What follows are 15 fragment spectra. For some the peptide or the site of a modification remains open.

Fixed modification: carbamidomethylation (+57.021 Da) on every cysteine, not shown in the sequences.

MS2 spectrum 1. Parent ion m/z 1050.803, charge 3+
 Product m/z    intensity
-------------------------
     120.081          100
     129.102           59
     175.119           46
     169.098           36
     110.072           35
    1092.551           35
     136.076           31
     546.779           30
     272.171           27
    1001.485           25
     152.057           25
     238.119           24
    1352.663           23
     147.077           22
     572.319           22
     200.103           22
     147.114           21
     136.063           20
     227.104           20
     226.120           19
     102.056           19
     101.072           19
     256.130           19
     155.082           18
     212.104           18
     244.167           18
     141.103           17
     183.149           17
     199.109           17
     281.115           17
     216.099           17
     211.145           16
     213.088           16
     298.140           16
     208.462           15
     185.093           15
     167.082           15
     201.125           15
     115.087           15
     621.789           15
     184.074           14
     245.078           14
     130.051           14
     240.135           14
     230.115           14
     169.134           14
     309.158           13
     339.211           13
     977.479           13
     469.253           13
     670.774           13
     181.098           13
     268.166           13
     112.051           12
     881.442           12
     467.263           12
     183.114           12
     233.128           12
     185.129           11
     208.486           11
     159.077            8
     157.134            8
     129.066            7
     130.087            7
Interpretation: GHSS[Phospho]HQSQGSGPLMPASAPYPGGPPDSNVPR at M+1
Est. probability: 0.20
Competing matches: GHS[Phospho]SHQSQGSGPLMPASAPYPGGPPDSNVPR at M+1 0.15; GHSSHQS[Phospho]QGSGPLMPASAPYPGGPPDSNVPR at M+1 0.15; GHSSHQSQGS[Phospho]GPLMPASAPYPGGPPDSNVPR at M+1 0.10; another sequence or form 0.40
Fragment matches (best match):
ion	m/z
y1	175.12
imm. H	110.07
y11	1092.55
imm. Y	136.08
y11^2+	546.78
y2	272.17
y20-H2O^2+	1001.49
int PAS-H2O	238.12
y13	1352.66
y5	572.32
imm. Q	101.07
int PAS	256.13
int PGG	212.10
b13-H3PO4^2+	621.79
int ASA	230.12
int PGGP	309.16
y10-H2O	977.48
b13^2+	670.77
int GPL	268.17
y8	881.44

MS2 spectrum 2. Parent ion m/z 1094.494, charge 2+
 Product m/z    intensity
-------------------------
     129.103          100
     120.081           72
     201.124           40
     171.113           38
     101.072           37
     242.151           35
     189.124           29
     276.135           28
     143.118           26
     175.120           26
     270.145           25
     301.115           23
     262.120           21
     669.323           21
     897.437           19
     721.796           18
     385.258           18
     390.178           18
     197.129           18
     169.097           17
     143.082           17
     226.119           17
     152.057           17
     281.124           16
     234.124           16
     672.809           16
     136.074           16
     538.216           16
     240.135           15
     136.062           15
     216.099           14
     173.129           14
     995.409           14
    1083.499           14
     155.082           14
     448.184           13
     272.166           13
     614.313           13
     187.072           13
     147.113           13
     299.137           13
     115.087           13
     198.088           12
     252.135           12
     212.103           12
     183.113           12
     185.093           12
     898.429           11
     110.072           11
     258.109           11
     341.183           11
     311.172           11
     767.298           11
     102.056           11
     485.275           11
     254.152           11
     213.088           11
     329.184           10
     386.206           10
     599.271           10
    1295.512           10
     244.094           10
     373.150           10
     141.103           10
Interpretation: DIKQES[Phospho]DVGENFQSTVAAVA
Est. probability: 0.90
Modifications: phosphorylation on S6
Fragment matches:
ion	m/z
imm. F	120.08
a2	201.12
y2-H2O	171.11
imm. Q	101.07
y3-H2O	242.15
y2	189.12
int GEN	301.12
b8-H3PO4	897.44
b12^2+	721.80
int NFQ	390.18
b12-H3PO4^2+	672.81
b8	995.41
b10-H3PO4	1083.50
int GENF	448.18
b5	614.31
imm. E	102.06
b4	485.28
int KQE	386.21
b11-H3PO4^2+	599.27
b11	1295.51

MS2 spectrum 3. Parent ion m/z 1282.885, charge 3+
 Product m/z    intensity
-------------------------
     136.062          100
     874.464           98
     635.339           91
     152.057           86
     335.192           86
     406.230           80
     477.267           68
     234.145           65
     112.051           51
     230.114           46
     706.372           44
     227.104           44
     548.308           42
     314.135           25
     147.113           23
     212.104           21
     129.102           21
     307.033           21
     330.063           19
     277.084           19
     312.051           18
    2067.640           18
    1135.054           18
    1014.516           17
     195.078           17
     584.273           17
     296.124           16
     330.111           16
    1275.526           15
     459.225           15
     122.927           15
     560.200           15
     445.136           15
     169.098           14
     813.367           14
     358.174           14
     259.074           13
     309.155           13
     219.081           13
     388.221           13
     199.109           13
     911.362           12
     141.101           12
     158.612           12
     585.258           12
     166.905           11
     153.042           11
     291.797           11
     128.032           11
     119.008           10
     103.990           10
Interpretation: SDVEM[Oxidation]ADASAAQTPAPESAAQTQQTDDAS[Phospho]PAASAAATSK at M+2
Est. probability: 0.85
Competing matches: another sequence or form 0.15
Modifications: oxidation on M5 and phosphorylation on S29
Fragment matches:
ion	m/z
y10	874.46
y7	635.34
y3	335.19
y4	406.23
y5	477.27
y2	234.15
int QT	230.11
y8	706.37
int PE	227.10
y6	548.31
int PES	314.14
y1	147.11
int QT-H2O	212.10
y1-H2O	129.10
int EM[Oxidation]	277.08
y12-H3PO4	1014.52
int PES-H2O	296.12
b13-H2O	1275.53
b5-H2O	560.20
int PA	169.10
int QTQ	358.17
int EM[Oxidation]-H2O	259.07
int M[Oxidation]A	219.08
y4-H2O	388.22
int TP	199.11
int PA-CO	141.10

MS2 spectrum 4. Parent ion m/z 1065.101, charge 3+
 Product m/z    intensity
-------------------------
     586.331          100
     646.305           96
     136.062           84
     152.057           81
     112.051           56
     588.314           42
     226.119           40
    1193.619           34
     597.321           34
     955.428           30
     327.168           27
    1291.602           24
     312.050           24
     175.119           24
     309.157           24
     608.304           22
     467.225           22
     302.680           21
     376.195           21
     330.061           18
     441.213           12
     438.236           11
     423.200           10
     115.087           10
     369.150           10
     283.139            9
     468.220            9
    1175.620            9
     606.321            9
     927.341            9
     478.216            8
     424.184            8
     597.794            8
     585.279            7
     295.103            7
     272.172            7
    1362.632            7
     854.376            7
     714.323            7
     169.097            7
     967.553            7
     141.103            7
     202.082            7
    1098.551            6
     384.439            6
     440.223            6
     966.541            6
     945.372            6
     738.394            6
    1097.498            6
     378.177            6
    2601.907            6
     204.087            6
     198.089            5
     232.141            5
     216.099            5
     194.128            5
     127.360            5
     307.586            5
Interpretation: AGGGGSVSGSGVGGPGSAAGGGDGGGS[Phospho]NEPGSEGSHER at M+1
Est. probability: 0.15
Competing matches: AGGGGS[Phospho]VSGSGVGGPGSAAGGGDGGGSNEPGSEGSHER at M+1 0.15; AGGGGSVSGS[Phospho]GVGGPGSAAGGGDGGGSNEPGSEGSHER at M+1 0.10; AGGGGSVS[Phospho]GSGVGGPGSAAGGGDGGGSNEPGSEGSHER at M+1 0.10; another sequence or form 0.50
Fragment matches (best match):
ion	m/z
y9	955.43
y1	175.12
y3	441.21
b6-H2O	369.15
b7-H2O	468.22
y9^2+	478.22
y5	585.28
y6	714.32

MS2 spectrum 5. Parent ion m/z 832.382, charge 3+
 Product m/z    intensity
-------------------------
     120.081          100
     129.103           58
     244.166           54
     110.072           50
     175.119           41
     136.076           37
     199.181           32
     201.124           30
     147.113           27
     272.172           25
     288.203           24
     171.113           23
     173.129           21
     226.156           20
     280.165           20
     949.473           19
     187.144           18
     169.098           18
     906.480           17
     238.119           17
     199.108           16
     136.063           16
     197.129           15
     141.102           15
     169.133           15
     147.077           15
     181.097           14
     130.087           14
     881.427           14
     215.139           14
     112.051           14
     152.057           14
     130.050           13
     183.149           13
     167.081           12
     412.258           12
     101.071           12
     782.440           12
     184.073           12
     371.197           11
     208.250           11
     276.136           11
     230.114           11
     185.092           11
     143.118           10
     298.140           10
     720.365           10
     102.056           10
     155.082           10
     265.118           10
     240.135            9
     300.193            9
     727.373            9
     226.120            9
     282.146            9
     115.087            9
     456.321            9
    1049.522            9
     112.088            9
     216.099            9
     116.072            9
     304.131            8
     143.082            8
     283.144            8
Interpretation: S[Phospho]SFSSIRENENTLTQTFTHSK at M+1
Est. probability: 0.25
Competing matches: SS[Phospho]FSSIRENENTLTQTFTHSK at M+1 0.15; SSFS[Phospho]SIRENENTLTQTFTHSK at M+1 0.15; SSFSS[Phospho]IRENENTLTQTFTHSK at M+1 0.10; another sequence or form 0.35
Fragment matches (best match):
ion	m/z
imm. F	120.08
y1-H2O	129.10
imm. H	110.07
y1	147.11
y8	949.47
y1-NH3	130.09
imm. Q	101.07
y3	371.20
y6	720.37
imm. E	102.06
imm. R-NH3	112.09
b3-H3PO4	304.13

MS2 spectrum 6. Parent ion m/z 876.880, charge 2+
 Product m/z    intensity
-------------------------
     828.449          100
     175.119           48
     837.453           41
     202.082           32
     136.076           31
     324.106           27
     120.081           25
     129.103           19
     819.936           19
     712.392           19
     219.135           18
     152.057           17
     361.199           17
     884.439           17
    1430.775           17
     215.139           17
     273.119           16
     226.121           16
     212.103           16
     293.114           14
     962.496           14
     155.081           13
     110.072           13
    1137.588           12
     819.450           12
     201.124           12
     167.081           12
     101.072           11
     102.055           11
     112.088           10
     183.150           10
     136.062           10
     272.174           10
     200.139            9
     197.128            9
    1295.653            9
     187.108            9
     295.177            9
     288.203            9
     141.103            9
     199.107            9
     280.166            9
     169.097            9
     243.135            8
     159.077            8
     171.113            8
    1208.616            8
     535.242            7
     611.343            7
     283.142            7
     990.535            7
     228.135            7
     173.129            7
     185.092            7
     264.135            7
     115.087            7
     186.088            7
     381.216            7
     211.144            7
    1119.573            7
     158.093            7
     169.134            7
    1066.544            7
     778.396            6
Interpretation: SNASSAAS[Phospho]LGDTHIWR
Est. probability: 0.80
Competing matches: another sequence or form 0.20
Fragment matches:
ion	m/z
y1	175.12
b2	202.08
y5	712.39
y2	361.20
y7	884.44
b3	273.12
imm. H	110.07
y10-H3PO4	1137.59
imm. R-NH3	112.09
y12-H3PO4	1295.65
y11-H3PO4	1208.62
y4	611.34
y1-NH3	158.09
y9-H3PO4	1066.54

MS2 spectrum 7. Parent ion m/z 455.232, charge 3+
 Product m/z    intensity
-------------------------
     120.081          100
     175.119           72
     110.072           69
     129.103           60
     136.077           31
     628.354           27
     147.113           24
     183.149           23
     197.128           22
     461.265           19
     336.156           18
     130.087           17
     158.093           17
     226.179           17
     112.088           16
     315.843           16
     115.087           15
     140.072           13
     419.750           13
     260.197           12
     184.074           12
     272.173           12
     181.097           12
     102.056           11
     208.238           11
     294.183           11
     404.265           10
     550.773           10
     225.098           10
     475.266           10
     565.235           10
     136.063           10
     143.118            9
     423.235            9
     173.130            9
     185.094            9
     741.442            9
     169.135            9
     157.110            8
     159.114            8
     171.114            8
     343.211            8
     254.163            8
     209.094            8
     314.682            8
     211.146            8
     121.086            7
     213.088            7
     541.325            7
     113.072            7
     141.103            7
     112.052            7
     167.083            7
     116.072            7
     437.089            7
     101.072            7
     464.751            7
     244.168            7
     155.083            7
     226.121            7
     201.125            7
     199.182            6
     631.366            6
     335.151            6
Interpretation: ETLT[Phospho]PISHTKR at M+1
Est. probability: 0.90
Competing matches: ET[Phospho]LTPISHTKR at M+1 0.05
Modifications: phosphorylation on T4
Fragment matches (best match):
ion	m/z
y1	175.12
imm. H	110.07
y5	628.35
y8-H3PO4^2+	461.27
y1-NH3	158.09
imm. R-NH3	112.09
y7^2+	419.75
a1	102.06
y3	404.27
y6	741.44
y1-H2O	157.11
y5^2+	314.68
b2-H2O	213.09
y4	541.33

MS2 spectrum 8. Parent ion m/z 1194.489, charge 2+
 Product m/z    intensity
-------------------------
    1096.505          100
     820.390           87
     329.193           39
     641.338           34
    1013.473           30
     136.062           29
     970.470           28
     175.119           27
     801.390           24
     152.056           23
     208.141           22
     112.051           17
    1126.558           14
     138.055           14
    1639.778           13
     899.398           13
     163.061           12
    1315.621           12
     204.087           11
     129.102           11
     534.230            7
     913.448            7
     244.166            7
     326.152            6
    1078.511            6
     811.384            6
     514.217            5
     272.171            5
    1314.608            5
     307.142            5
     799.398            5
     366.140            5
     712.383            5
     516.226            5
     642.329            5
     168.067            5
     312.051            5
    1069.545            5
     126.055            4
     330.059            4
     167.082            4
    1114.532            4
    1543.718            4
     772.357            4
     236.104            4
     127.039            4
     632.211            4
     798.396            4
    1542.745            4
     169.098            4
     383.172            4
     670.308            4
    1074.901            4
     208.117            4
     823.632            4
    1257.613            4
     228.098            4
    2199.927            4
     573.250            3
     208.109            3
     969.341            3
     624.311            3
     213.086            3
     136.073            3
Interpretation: S[Phospho]SASS[Phospho]PAPPMGMGVGGGSAPNTPGR at M+1
Est. probability: 0.40
Competing matches: SSAS[Phospho]S[Phospho]PAPPMGMGVGGGSAPNTPGR at M+1 0.25; S[Phospho]SAS[Phospho]SPAPPMGMGVGGGSAPNTPGR at M+1 0.15; SS[Phospho]ASS[Phospho]PAPPMGMGVGGGSAPNTPGR at M+1 0.15
Fragment matches (best match):
ion	m/z
y18^2+	820.39
y3	329.19
y6	641.34
y11	970.47
y1	175.12
y13	1126.56
y18	1639.78
y15 13C	1315.62
y10	913.45
int PPM	326.15
y18-H2O^2+	811.38
int PPMGM	514.22
y15	1314.61
y8	799.40
y7	712.38
y12	1069.55
y17	1542.75
int PPMG	383.17
y14	1257.61
b3-H3PO4	228.10
int PMGMGV	573.25
y6-NH3	624.31

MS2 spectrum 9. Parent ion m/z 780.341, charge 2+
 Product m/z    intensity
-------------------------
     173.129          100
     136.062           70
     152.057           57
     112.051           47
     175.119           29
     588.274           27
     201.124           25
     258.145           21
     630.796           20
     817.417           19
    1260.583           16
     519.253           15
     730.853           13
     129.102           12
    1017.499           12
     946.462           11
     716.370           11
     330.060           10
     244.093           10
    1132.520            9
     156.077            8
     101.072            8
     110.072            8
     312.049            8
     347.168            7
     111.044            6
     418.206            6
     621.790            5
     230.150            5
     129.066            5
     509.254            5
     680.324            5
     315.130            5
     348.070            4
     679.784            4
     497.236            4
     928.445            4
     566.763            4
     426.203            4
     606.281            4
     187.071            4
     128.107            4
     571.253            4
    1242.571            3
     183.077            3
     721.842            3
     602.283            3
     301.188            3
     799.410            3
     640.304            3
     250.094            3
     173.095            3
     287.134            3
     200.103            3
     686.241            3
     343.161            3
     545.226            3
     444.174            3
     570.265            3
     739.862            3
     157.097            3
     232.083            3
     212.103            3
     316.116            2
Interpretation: TVGADAETKS[Phospho]TAGDR at M+1
Est. probability: 0.90
Modifications: phosphorylation on S10
Fragment matches:
ion	m/z
a2	173.13
y1	175.12
y6-H3PO4	588.27
b2	201.12
b3	258.15
y13-H3PO4^2+	630.80
y8-H3PO4	817.42
y13-H3PO4	1260.58
y5	519.25
parent-H3PO4^2+	730.85
int VG-CO	129.10
y10-H3PO4	1017.50
y9-H3PO4	946.46
y7-H3PO4	716.37
int GAD	244.09
y11-H3PO4	1132.52
int GA-CO	101.07
y3	347.17
y4	418.21
a3	230.15
int GA	129.07
y10-H3PO4^2+	509.25
y14-H3PO4^2+	680.32
int GADA	315.13
y13^2+	679.78
b6-H2O	497.24
y11-H3PO4^2+	566.76
b5-H2O	426.20
int AD	187.07
y12-H3PO4^2+	602.28
int VGAD	343.16
int VG	157.10
int DAE	316.12

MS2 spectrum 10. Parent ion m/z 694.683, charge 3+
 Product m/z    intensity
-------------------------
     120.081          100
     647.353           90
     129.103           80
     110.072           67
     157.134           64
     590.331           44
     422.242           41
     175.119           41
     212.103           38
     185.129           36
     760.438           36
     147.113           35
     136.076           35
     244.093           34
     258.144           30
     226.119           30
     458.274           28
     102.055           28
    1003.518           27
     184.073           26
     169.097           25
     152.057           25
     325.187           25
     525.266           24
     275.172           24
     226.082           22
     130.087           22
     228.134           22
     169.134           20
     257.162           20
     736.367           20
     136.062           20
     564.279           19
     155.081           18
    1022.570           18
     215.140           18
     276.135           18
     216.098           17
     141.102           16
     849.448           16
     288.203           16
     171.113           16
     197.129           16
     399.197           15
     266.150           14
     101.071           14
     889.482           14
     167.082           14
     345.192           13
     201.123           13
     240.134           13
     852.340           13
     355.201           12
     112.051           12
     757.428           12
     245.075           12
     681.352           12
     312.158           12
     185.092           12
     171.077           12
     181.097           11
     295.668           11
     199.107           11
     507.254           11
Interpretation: ALTSST[Phospho]PNLLNELGPAFQK at M+1
Est. probability: 0.45
Competing matches: ALTSS[Phospho]TPNLLNELGPAFQK at M+1 0.25; ALTS[Phospho]STPNLLNELGPAFQK at M+1 0.20; ALT[Phospho]SSTPNLLNELGPAFQK at M+1 0.05
Fragment matches (best match):
ion	m/z
imm. F	120.08
y6	647.35
y1-H2O	129.10
a2	157.13
y5	590.33
y3	422.24
b2	185.13
y7	760.44
y1	147.11
y2-NH3	258.14
int GPA	226.12
imm. E	102.06
y9	1003.52
int PNL	325.19
y2	275.17
y1-NH3	130.09
y2-H2O	257.16
y16-H3PO4^2+	849.45
imm. Q	101.07
y8	889.48
b4-H2O	355.20
y5^2+	295.67

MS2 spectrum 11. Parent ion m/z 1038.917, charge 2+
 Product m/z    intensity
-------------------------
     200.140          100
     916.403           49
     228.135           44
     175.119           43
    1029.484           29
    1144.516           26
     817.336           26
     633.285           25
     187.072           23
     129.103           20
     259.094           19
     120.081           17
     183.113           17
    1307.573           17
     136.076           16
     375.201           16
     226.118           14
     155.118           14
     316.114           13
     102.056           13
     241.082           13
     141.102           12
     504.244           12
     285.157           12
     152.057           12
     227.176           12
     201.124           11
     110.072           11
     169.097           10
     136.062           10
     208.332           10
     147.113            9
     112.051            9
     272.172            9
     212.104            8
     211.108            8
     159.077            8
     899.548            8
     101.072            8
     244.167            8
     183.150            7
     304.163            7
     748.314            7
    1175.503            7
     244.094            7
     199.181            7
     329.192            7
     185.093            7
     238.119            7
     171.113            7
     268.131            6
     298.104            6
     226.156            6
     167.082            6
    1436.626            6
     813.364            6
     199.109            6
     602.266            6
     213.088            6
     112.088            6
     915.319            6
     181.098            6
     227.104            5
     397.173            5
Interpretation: NIGEEEYDIVS[Phospho]DEEAER
Est. probability: 0.99
Modifications: phosphorylation on S11
Fragment matches:
ion	m/z
a2	200.14
y8-H3PO4	916.40
b2	228.14
y1	175.12
y9-H3PO4	1029.48
b10-H2O	1144.52
b7-H2O	817.34
y5	633.29
int GE	187.07
int EE	259.09
y11-H3PO4	1307.57
imm. Y	136.08
y3	375.20
int GEE	316.11
imm. E	102.06
int EE-H2O	241.08
y4	504.24
b3	285.16
b2-NH3	211.11
int GE-CO	159.08
y2	304.16
y6	748.31
int IG	171.11
b3-NH3	268.13
int GEE-H2O	298.10
y12-H3PO4	1436.63
imm. R-NH3	112.09
y7	915.32
b4-NH3	397.17

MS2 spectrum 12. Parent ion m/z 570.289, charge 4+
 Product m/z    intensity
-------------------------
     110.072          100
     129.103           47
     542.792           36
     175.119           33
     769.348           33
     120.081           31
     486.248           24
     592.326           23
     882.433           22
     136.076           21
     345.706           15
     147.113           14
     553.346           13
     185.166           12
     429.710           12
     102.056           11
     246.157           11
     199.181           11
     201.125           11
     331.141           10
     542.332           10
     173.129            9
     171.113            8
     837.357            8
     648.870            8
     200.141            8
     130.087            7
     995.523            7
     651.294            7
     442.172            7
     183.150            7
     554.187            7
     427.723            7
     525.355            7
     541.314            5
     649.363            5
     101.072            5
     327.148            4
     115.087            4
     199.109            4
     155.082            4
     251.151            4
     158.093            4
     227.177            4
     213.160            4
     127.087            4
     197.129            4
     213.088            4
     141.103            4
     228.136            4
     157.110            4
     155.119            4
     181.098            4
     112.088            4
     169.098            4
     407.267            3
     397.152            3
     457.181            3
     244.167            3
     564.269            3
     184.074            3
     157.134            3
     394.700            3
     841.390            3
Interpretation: GPVREDDILVLLES[Phospho]EREAR at M+2
Est. probability: 0.99
Modifications: phosphorylation on S14
Fragment matches:
ion	m/z
y9-H3PO4^2+	542.79
y1	175.12
b7	769.35
y8-H3PO4^2+	486.25
y10-H3PO4^2+	592.33
b8	882.43
y7-H3PO4^2+	429.71
imm. E	102.06
y2	246.16
y11-H3PO4^2+	648.87
b9	995.52
b2	155.08
y1-NH3	158.09
a2	127.09
y1-H2O	157.11
imm. R-NH3	112.09

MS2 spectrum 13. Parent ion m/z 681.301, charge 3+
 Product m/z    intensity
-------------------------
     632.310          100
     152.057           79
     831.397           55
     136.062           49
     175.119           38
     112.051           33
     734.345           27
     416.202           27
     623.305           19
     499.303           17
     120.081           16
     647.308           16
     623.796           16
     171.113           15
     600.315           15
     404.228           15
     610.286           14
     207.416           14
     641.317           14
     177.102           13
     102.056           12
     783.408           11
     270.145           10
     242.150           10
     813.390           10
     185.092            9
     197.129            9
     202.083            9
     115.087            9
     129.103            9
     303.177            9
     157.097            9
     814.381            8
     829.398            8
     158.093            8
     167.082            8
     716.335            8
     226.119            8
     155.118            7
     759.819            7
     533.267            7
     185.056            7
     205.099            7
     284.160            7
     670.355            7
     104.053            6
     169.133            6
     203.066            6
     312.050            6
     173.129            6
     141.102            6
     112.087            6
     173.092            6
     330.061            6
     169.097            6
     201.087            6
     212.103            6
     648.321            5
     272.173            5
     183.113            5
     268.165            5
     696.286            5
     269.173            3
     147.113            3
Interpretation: LGAANSDS[Phospho]VDSLPSNETAGR at M+1
Est. probability: 0.40
Competing matches: LGAANSDSVDS[Phospho]LPSNETAGR at M+1 0.30; LGAANS[Phospho]DSVDSLPSNETAGR at M+1 0.30
Fragment matches (best match):
ion	m/z
y8	831.40
y1	175.12
y7	734.35
y8^2+	416.20
y12^2+	623.31
y6	647.31
b2	171.11
y4	404.23
imm. E	102.06
b3	242.15
y8-H2O	813.39
y3	303.18
y1-NH3	158.09
y7-H2O	716.34
y5	533.27
imm. R-NH3	112.09

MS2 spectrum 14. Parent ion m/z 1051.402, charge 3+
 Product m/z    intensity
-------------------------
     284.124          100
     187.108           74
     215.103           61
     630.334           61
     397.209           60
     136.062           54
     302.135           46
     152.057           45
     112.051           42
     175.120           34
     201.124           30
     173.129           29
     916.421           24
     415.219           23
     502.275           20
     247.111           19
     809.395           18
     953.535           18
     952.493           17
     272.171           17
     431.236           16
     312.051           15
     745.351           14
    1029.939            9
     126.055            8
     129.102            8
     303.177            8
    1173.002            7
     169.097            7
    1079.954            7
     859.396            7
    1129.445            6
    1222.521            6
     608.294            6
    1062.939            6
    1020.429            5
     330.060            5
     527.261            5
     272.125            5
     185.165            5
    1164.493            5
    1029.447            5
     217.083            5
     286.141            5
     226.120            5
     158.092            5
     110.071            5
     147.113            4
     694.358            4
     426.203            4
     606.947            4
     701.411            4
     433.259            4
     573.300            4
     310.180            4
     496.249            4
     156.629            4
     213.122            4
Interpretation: DVSLVADT[Phospho]PAHNSES[Phospho]QES[Phospho]EGNDGAAQQR
Est. probability: 0.40
Competing matches: DVSLVADT[Phospho]PAHNS[Phospho]ESQES[Phospho]EGNDGAAQQR 0.30; DVSLVADT[Phospho]PAHNS[Phospho]ES[Phospho]QESEGNDGAAQQR 0.10; DVSLVADTPAHNS[Phospho]ES[Phospho]QES[Phospho]EGNDGAAQQR 0.10; another sequence or form 0.10
Fragment matches (best match):
ion	m/z
b3-H2O	284.12
a2	187.11
b2	215.10
y6	630.33
b4-H2O	397.21
b3	302.14
y1	175.12
int SL	201.12
int SL-CO	173.13
y9	916.42
b4	415.22
y4	502.28
y3	431.24
y7	745.35
y2	303.18
int PA	169.10
y8	859.40
int SE	217.08
int VAD	286.14
y1-NH3	158.09
imm. H	110.07
y5	573.30

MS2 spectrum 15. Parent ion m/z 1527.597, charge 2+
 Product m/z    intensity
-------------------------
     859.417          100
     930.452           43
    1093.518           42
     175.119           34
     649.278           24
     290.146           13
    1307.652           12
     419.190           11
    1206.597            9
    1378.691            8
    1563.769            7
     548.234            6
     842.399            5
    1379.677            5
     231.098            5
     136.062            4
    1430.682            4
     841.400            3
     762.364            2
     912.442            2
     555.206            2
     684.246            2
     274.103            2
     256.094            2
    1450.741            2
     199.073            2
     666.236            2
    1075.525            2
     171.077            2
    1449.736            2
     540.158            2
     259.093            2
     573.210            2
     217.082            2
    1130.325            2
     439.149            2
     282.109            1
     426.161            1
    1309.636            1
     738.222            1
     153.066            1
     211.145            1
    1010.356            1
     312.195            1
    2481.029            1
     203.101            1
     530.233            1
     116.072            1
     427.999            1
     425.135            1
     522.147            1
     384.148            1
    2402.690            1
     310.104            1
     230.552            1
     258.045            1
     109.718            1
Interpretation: SEGS[Phospho]TEESEDDEDGGAATIYAPITEEDR at M+1
Est. probability: 0.40
Competing matches: SEGSTEES[Phospho]EDDEDGGAATIYAPITEEDR at M+1 0.35; SEGST[Phospho]EESEDDEDGGAATIYAPITEEDR at M+1 0.25
Fragment matches (best match):
ion	m/z
y7	859.42
y8	930.45
y9	1093.52
y1	175.12
y5	649.28
y2	290.15
y11	1307.65
y3	419.19
y10	1206.60
y12	1378.69
y15	1563.77
y4	548.23
y7-NH3	842.40
int TE	231.10
y7-H2O	841.40
y6	762.36
y8-H2O	912.44
b3	274.10
b3-H2O	256.09
y13 13C	1450.74
b2-H2O	199.07
y13	1449.74
int EE	259.09
b6-H3PO4	573.21
b2	217.08
int PI	211.15
int PIT	312.20
int TE-CO	203.10

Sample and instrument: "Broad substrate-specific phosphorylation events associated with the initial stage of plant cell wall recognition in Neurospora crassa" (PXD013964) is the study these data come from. Taxon: Neurospora crassa. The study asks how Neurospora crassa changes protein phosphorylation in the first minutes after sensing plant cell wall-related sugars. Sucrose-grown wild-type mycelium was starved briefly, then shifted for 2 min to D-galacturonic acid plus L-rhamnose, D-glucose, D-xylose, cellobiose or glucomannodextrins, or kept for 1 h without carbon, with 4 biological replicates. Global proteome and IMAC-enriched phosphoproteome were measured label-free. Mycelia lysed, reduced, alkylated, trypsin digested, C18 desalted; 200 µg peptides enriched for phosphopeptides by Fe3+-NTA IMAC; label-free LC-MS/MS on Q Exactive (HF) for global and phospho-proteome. Protease for the digest: trypsin.